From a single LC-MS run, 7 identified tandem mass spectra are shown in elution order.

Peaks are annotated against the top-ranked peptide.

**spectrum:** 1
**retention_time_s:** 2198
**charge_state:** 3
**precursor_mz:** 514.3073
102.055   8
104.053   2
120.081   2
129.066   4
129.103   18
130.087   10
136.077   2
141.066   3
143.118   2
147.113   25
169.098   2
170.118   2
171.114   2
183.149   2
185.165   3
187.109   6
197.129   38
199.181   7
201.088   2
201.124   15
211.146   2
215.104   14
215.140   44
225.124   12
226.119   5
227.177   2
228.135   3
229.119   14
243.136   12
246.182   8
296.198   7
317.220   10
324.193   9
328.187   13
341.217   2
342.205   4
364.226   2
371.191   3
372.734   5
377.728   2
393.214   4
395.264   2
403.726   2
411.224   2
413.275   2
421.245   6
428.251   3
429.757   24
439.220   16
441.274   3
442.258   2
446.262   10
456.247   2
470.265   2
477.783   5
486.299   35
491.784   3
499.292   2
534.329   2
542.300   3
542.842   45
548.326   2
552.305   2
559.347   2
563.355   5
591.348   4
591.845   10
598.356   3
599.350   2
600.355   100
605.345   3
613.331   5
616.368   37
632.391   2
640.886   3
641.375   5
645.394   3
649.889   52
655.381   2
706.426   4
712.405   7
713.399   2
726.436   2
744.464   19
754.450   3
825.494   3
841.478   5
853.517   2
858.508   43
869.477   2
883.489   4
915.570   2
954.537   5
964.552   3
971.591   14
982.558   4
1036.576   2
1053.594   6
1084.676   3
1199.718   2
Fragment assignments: 102.06 -> a1; 129.10 -> y1-H2O; 130.09 -> y1-NH3; 143.12 -> int. GI-CO; 147.11 -> y1; 171.11 -> int. GI; 187.11 -> int. VD-CO; 199.18 -> int. LI-CO; 201.09 -> int. EA; 201.12 -> int. DL-CO; 215.10 -> int. VD; 215.14 -> a2; 225.12 -> b2-H2O; 227.18 -> int. LI; 228.14 -> int. IN; 229.12 -> int. DL; 243.14 -> b2; 246.18 -> y2; 317.22 -> y3; 324.19 -> b3-H2O; 328.19 -> int. LVD; 341.22 -> int. LIN; 342.21 -> b3; 364.23 -> y7-NH3^2; 371.19 -> int. GIEA; 372.73 -> y7^2; 421.25 -> y8-NH3^2; 428.25 -> y4-H2O; 429.76 -> y8^2; 439.22 -> b4-H2O; 441.27 -> int. LVDL; 446.26 -> y4; 456.25 -> int. DLIN; 477.78 -> y9-NH3^2; 486.30 -> y9^2; 491.78 -> b9^2; 534.33 -> y10-NH3^2; 542.84 -> y10^2; 548.33 -> b10^2; 552.31 -> b5-H2O; 559.35 -> y5; 591.35 -> y11-H2O^2; 591.85 -> y11-NH3^2; 598.36 -> y6-H2O; 600.36 -> y11^2; 616.37 -> y6; 640.89 -> y12-H2O^2; 641.38 -> y12-NH3^2; 649.89 -> y12^2; 706.43 -> y13^2; 744.46 -> y7; 841.48 -> y8-NH3; 858.51 -> y8; 964.55 -> b9-H2O; 971.59 -> y9; 982.56 -> b9; 1084.68 -> y10
Candidate: ELVDLINKGIEAVK 99%
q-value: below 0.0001; Organism: Nitratidesulfovibrio vulgaris

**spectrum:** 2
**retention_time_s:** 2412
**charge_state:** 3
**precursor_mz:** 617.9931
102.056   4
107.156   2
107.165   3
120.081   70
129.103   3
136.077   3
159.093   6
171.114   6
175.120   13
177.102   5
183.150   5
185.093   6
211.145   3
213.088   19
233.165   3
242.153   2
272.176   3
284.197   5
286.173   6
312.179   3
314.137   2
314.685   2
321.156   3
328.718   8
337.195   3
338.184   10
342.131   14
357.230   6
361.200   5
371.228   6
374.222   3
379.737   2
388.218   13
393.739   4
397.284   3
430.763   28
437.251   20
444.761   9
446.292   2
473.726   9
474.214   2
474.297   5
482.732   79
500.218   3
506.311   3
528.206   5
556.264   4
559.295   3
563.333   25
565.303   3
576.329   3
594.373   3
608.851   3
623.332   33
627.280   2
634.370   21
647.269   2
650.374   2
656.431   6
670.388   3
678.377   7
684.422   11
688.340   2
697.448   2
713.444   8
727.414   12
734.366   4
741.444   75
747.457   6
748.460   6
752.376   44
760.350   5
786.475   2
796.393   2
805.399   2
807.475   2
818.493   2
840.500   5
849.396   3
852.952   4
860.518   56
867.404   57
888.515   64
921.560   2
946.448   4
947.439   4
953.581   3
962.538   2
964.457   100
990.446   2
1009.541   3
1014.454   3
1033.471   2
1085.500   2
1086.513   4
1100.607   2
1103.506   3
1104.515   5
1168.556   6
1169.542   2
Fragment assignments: 102.06 -> imm(E); 120.08 -> imm(F); 136.08 -> imm(Y); 159.09 -> imm(W); 175.12 -> y1; 177.10 -> a2; 183.15 -> int. LP-CO; 185.09 -> int. PD-CO; 211.15 -> int. LP; 213.09 -> int. PD; 286.17 -> b5^2; 321.16 -> y2-NH3; 338.18 -> y2; 342.13 -> int. PDE; 361.20 -> b3; 371.23 -> b7^2; 437.25 -> y3; 444.76 -> b8^2; 473.73 -> y7-H2O^2; 474.21 -> y7-NH3^2; 482.73 -> y7^2; 556.26 -> y8^2; 623.33 -> y4; 627.28 -> int. PDEWV; 656.43 -> a6; 684.42 -> b6; 713.44 -> a7; 734.37 -> y5-H2O; 741.44 -> b7; 752.38 -> y5; 849.40 -> y6-H2O; 852.95 -> y14^2; 860.52 -> a8; 867.40 -> y6; 888.52 -> b8; 946.45 -> y7-H2O; 947.44 -> y7-NH3; 964.46 -> y7; 1168.56 -> y9
Candidate: FGRLPLGFPDEWVYR 99%
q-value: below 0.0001; Organism: Nitratidesulfovibrio vulgaris
Further peaks fit a co-eluting peptide: LGAPGYEAEGSALAGFLAR, 3+, precursor 617.32. Ions: 171.11 -> b2; 242.15 -> b3; 506.31 -> y4; 563.33 -> y5; 634.37 -> y6; 747.46 -> y7; 818.49 -> y8; 1103.51 -> b12

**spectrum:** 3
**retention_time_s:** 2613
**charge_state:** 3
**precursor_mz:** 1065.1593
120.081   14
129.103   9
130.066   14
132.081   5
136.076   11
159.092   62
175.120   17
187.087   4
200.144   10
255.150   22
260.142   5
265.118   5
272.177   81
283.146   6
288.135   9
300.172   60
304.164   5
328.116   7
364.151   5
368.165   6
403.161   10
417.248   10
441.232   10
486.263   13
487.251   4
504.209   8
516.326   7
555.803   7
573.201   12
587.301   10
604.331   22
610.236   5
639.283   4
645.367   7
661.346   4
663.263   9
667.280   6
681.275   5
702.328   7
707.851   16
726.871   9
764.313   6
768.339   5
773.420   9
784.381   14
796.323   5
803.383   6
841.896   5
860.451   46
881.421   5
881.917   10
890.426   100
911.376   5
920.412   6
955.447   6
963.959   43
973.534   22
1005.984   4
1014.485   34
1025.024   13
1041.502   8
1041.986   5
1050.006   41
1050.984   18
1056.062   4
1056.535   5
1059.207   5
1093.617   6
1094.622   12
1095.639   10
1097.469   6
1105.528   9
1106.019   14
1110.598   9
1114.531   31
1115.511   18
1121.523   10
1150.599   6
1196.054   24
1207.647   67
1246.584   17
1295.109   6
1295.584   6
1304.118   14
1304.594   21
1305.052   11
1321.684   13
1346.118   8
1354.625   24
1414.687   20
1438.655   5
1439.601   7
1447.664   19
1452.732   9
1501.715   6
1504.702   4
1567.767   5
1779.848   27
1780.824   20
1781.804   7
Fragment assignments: 120.08 -> imm(F); 136.08 -> imm(Y); 159.09 -> imm(W); 175.12 -> y1; 260.14 -> int. WT-CO; 265.12 -> int. TY; 272.18 -> a2; 288.14 -> int. WT; 300.17 -> b2; 304.16 -> y2; 328.12 -> int. PDD; 364.15 -> int. YEA; 403.16 -> int. WTD; 417.25 -> y3; 504.21 -> int. WTDT; 555.80 -> y9^2; 573.20 -> int. PDDMN; 587.30 -> b4; 604.33 -> y10^2; 645.37 -> y5; 661.35 -> y11^2; 702.33 -> b5; 726.87 -> y12^2; 773.42 -> y6; 784.38 -> y13^2; 803.38 -> b6; 841.90 -> y14^2; 860.45 -> y7; 881.42 -> y15-H2O^2; 881.92 -> y15-NH3^2; 890.43 -> y15^2; 955.45 -> y16-NH3^2; 963.96 -> y16^2; 973.53 -> y8; 1005.98 -> y17-NH3^2; 1014.49 -> y17^2; 1041.50 -> y18-NH3^2; 1050.01 -> y18^2; 1105.53 -> y19-H2O^2; 1106.02 -> y19-NH3^2; 1110.60 -> y9; 1114.53 -> y19^2; 1196.05 -> y20^2; 1207.65 -> y10; 1246.58 -> y21^2; 1295.58 -> y22-NH3^2; 1321.68 -> y11; 1346.12 -> y23-NH3^2; 1354.63 -> y23^2; 1438.66 -> y24-H2O^2; 1447.66 -> y24^2; 1452.73 -> y12; 1567.77 -> y13; 1779.85 -> y15
Candidate: WLWTDTYEATFPDDMNPHLSQEVLER 99%
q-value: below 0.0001; Organism: Nitratidesulfovibrio vulgaris

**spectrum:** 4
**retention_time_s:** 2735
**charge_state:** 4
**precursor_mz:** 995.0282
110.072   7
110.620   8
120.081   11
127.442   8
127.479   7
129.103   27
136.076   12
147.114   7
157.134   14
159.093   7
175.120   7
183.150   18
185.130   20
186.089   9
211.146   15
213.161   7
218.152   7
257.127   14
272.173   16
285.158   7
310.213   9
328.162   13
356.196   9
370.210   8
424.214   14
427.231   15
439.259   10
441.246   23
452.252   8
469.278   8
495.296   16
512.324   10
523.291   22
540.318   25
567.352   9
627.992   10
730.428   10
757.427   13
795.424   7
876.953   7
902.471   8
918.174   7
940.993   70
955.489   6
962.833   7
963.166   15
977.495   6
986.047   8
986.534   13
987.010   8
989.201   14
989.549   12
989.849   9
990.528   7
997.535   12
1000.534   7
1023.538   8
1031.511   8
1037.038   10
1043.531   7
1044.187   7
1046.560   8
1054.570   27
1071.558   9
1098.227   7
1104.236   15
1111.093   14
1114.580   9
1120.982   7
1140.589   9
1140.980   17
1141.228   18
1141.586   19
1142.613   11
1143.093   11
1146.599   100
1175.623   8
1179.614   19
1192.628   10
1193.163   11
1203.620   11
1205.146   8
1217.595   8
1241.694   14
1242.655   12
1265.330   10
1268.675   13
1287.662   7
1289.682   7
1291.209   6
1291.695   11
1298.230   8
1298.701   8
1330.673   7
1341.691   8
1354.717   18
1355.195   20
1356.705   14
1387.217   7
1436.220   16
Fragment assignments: 129.10 -> y1-H2O; 136.08 -> imm(Y); 147.11 -> y1; 157.13 -> a2; 159.09 -> imm(W); 185.13 -> b2; 257.13 -> int. AAN; 285.16 -> int. NAV; 310.21 -> int. VPL; 328.16 -> int. AANA; 356.20 -> int. ANAV; 370.21 -> b4; 439.26 -> int. PLVE; 441.25 -> b5; 512.32 -> a6; 523.29 -> b6-NH3; 540.32 -> b6; 567.35 -> int. PLVEK; 757.43 -> y6; 940.99 -> y16^2; 990.53 -> parent-H2O^4; 997.54 -> y17^2; 1043.53 -> y26^3; 1054.57 -> y18^2; 1111.09 -> y19^2; 1146.60 -> y29^3; 1179.61 -> y30^3; 1268.68 -> y21^2; 1436.22 -> y24^2
Candidate: LAANAVPLVEKYGDEWINIPEEELAARIDEIPRDK 90%
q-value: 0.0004; Organism: Nitratidesulfovibrio vulgaris

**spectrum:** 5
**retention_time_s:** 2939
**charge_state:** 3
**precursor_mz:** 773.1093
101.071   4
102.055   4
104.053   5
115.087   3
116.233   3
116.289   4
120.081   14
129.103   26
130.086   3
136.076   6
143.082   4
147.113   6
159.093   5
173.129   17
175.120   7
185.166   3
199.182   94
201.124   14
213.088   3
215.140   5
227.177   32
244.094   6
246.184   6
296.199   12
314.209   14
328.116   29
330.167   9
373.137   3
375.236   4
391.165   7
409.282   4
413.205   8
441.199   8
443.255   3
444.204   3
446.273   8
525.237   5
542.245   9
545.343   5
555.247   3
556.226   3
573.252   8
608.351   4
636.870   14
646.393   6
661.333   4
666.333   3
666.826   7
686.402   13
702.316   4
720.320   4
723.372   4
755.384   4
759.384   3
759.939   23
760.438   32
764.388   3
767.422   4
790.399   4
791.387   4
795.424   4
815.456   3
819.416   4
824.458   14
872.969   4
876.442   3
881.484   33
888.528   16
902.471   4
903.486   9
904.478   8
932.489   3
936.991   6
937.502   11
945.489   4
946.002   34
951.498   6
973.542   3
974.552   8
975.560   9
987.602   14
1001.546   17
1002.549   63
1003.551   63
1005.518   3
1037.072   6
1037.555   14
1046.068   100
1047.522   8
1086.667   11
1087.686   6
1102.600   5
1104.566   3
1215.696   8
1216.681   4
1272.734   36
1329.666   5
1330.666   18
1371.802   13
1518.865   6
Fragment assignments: 102.06 -> imm(E); 120.08 -> imm(F); 173.13 -> int. IS-CO; 175.12 -> y1; 199.18 -> a2; 201.12 -> int. IS; 227.18 -> b2; 244.09 -> int. EN; 296.20 -> b3-H2O; 314.21 -> b3; 330.17 -> int. SLE; 373.14 -> int. ENE; 375.24 -> y3; 391.17 -> int. NEF; 409.28 -> b4-H2O; 443.26 -> int. ISLE; 446.27 -> y4; 545.34 -> y5; 608.35 -> y11^2; 636.87 -> y12^2; 646.39 -> y6; 686.40 -> y13^2; 759.94 -> y14^2; 760.44 -> y7; 767.42 -> parent-NH3^3; 815.46 -> y15-H2O^2; 824.46 -> y15^2; 872.97 -> y16-NH3^2; 881.48 -> y16^2; 888.53 -> y8; 936.99 -> y17-H2O^2; 937.50 -> y17-NH3^2; 946.00 -> y17^2; 987.60 -> y9; 1002.55 -> y18^2; 1037.07 -> y19-H2O^2; 1037.56 -> y19-NH3^2; 1046.07 -> y19^2; 1086.67 -> y10; 1102.60 -> y20^2; 1215.70 -> y11; 1272.73 -> y12; 1371.80 -> y13; 1518.87 -> y14
Candidate: LISLENEFVGEVVKNTVASIR 90%
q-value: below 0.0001; Organism: Methanococcus maripaludis

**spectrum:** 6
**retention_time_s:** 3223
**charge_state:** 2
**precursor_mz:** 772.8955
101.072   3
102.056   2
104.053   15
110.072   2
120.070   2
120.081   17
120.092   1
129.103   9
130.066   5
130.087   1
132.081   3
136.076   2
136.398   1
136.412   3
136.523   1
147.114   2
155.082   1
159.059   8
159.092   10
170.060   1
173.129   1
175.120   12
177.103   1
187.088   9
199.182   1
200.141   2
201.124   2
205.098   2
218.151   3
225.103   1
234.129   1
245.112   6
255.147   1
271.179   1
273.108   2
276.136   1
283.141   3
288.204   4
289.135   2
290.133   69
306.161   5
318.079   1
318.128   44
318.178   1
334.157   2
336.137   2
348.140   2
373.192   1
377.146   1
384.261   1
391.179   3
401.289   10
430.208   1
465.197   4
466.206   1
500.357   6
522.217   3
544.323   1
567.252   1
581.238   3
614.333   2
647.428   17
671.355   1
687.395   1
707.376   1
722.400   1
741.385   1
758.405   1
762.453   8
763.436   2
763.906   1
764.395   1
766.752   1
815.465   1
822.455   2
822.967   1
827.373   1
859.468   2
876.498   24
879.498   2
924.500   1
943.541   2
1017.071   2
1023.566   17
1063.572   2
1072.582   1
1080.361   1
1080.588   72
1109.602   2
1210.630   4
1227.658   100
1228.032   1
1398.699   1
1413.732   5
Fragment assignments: 104.05 -> imm(M); 120.08 -> imm(F); 159.09 -> imm(W); 175.12 -> y1; 177.10 -> int. FG-CO; 205.10 -> int. FG; 271.18 -> y2-NH3; 288.20 -> y2; 290.13 -> a2; 306.16 -> int. WF-CO; 318.13 -> b2; 334.16 -> int. WF; 377.15 -> int. FND; 384.26 -> y3-NH3; 391.18 -> int. WFG; 401.29 -> y3; 465.20 -> b3; 500.36 -> y4; 522.22 -> b4; 614.33 -> y10^2; 647.43 -> y5; 707.38 -> y11^2; 762.45 -> y6; 859.47 -> y7-NH3; 876.50 -> y7; 1023.57 -> y8; 1080.59 -> y9; 1210.63 -> y10-NH3; 1227.66 -> y10; 1413.73 -> y11
Candidate: MWFGFNDFVLLR 99%
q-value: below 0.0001; Organism: Nitratidesulfovibrio vulgaris

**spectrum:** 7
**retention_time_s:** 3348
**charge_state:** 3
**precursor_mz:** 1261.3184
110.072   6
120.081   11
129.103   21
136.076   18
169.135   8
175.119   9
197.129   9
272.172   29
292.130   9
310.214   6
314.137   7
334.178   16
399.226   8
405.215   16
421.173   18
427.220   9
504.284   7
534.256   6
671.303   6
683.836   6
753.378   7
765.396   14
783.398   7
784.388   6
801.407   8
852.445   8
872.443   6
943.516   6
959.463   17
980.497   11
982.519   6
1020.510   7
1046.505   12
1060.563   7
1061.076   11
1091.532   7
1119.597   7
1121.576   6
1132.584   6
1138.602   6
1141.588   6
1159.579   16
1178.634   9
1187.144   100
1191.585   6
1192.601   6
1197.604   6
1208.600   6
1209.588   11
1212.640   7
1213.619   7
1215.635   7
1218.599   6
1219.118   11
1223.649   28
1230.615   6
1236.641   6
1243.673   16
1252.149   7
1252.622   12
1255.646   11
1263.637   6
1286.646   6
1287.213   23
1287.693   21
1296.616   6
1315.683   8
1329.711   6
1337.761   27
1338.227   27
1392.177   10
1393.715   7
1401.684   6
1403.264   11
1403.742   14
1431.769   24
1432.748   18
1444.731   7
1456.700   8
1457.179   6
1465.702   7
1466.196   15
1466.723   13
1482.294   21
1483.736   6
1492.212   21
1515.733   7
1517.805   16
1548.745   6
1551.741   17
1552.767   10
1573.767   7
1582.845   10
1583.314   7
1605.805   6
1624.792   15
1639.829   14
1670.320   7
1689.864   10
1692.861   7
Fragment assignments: 136.08 -> imm(Y); 175.12 -> y1; 292.13 -> int. YAG; 334.18 -> b3; 399.23 -> int. IAVD; 405.22 -> b4; 504.28 -> b5; 943.52 -> y20^2; 959.46 -> b10-H2O; 1060.56 -> y22^2; 1138.60 -> y24^2; 1178.63 -> y25-NH3^2; 1187.14 -> y25^2; 1243.67 -> y26^2; 1255.65 -> parent-NH3^3; 1287.21 -> y27^2; 1403.26 -> y29^2; 1431.77 -> y30^2; 1482.29 -> y31^2; 1517.81 -> y32^2; 1639.83 -> y34^2
Candidate: GYIAVDEATGMTSIPGVYAGGDIVTGAATVILAMGAGRR 90%
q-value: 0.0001; Organism: Nitratidesulfovibrio vulgaris

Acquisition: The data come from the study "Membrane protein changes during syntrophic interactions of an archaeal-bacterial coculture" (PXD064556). Species in the dataset: Nitratidesulfovibrio vulgaris str. Hildenborough and Methanococcus maripaludis S2. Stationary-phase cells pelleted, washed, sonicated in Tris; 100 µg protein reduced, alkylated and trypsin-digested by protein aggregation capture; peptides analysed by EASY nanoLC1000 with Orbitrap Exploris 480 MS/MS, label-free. Conditions of this sample: material: whole cells; medium: CCMA medium, anaerobic, 37 °C; time: stationary phase. Protein digestion was performed with trypsin. How were the spectra acquired? On Orbitrap Exploris 480, using HCD.